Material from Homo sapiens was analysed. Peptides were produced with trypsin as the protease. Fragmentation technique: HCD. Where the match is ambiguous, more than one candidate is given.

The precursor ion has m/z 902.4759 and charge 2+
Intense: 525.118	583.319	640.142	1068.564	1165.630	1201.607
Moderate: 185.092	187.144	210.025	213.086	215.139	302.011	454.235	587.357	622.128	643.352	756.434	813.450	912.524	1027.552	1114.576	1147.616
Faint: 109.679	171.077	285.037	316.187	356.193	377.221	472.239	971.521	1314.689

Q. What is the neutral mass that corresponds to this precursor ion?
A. Multiplying (m/z − 1.00728) by 2 gives a neutral mass of 1802.937 Da.

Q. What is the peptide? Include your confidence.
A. TITSSLSSDGVLTVNGPR [99%]

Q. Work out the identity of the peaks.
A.
1201.607 → y(12)
187.144 → a(2)
912.524 → y(9)
1114.576 → y(11)
756.434 → y(7)
215.139 → b(2)
1027.552 → y(10)
643.352 → y(6)
1314.689 → y(13)
472.239 → b(5)-18
316.187 → b(3)